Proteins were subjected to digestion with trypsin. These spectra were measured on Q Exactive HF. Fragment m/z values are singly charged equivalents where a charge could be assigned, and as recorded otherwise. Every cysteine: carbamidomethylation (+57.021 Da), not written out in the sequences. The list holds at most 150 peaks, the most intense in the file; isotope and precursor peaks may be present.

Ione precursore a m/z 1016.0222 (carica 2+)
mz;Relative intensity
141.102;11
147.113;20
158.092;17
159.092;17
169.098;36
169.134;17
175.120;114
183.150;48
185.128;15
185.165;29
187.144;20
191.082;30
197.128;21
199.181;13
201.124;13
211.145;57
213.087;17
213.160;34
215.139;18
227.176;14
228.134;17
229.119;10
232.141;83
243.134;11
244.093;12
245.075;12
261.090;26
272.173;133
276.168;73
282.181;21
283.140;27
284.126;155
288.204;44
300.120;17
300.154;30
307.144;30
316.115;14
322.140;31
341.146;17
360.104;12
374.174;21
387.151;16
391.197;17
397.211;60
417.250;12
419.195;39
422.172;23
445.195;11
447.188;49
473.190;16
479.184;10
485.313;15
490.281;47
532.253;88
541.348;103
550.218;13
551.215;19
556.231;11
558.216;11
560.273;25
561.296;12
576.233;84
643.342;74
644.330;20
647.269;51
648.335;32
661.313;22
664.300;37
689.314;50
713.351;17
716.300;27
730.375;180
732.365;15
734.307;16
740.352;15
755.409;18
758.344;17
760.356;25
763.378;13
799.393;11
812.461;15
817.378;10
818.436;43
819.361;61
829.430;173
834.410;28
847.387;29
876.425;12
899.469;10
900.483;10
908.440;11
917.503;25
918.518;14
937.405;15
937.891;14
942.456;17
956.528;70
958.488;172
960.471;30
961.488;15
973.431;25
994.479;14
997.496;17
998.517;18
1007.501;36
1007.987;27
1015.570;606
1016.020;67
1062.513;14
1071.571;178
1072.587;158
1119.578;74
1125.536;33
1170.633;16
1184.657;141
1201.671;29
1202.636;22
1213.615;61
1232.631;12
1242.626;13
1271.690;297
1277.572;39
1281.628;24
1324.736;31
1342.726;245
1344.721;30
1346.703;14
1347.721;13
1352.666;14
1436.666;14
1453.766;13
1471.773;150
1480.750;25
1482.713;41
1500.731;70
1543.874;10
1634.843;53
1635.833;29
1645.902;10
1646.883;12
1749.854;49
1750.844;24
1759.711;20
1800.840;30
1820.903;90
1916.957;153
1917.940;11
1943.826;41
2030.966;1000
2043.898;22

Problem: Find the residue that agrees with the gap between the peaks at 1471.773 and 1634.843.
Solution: The spacing comes out at 163.070. That corresponds to tyrosine (Y), residue mass 163.063.

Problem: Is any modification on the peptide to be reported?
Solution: No modification to report.

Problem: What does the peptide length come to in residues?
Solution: Residues: 18.

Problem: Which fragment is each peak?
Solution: y1-NH3 = 158.09 | y1 = 175.12 | a2 = 183.15 | b2 = 211.15 | b3 = 282.18 | int(PAD) = 284.13 | y2 = 288.20 | b4 = 397.21 | y3 = 417.25 | int(PADY) = 447.19 | b5 = 560.27 | int(PADYE) = 576.23 | y5 = 643.34 | int(PADYEA) = 647.27 | b6 = 689.31 | y6-NH3 = 713.35 | y6 = 730.38 | b7 = 760.36 | b8 = 847.39 | b9-H2O = 942.46 | y8 = 958.49 | b9 = 960.47 | p-NH3++ = 1007.50 | p++ = 1016.02 | y9 = 1071.57 | y10 = 1184.66 | y11 = 1271.69 | y12 = 1342.73 | y13-H2O = 1453.77 | y13 = 1471.77 | y14 = 1634.84 | y14 iso1 = 1635.83 | y15 = 1749.85 | y15 iso1 = 1750.84 | y16 = 1820.90

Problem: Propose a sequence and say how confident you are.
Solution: LPADYEASLIEVSPEELR
Chance of being right: 99%
Other possibilities: nothing close

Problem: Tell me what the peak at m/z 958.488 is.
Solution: The peak at m/z 958.488 is y8: the last 8 residues (EVSPEELR), charge 1+.

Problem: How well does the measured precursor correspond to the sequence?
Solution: Theory gives m/z 1016.0177; the error is then +4.5 ppm.

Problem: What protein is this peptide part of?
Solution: Uncharacterized protein (SRIMR7_23415, A0ABY3Z9I5), residues 70 to 87.